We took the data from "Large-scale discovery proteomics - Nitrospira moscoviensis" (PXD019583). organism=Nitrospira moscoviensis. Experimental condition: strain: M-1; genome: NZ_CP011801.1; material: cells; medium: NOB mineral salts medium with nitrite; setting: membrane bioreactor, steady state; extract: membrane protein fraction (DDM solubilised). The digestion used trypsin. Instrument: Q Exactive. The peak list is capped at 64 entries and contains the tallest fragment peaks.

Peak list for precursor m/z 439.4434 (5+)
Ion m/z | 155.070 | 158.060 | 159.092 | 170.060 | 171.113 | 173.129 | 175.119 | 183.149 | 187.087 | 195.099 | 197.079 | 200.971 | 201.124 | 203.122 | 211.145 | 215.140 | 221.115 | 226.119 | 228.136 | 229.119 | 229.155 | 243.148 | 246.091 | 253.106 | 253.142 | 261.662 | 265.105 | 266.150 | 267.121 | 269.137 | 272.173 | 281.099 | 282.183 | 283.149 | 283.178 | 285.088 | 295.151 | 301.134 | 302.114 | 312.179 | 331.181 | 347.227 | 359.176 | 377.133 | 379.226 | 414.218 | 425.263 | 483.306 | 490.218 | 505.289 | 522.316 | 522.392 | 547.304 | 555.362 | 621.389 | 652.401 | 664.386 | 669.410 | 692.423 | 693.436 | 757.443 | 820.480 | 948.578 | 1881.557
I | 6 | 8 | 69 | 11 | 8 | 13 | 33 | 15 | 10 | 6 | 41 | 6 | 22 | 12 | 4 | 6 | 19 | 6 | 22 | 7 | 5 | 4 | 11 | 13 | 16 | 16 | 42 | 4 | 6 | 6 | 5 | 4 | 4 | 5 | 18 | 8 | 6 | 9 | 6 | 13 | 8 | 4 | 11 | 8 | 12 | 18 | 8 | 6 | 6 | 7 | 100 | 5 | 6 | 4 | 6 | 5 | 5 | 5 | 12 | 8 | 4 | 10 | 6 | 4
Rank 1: LGGMMVWDLNKKQAVPLHR - 0.99
Chemical formula: C98H161N29O24S2; Mass error: +4.3 ppm; Matched intensity: 53%; Bonds covered: 13 of 18; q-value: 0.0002
Peak annotations: {"522.32": "y4", "159.09": "imm(W)", "175.12": "y1", "228.14": "b3", "201.12": "int. DL-CO", "261.66": "y4^2", "183.15": "int. PL-CO", "312.18": "y2", "692.42": "y6", "246.09": "int. GGM", "359.18": "b4", "820.48": "y7", "331.18": "a4", "377.13": "int. GGMM", "171.11": "b2", "425.26": "y3", "505.29": "y4-NH3", "229.12": "int. DL", "621.39": "y5", "295.15": "y2-NH3", "490.22": "b5", "302.11": "int. WD", "948.58": "y8", "652.40": "y11^2", "211.15": "int. PL", "243.15": "int. NK"}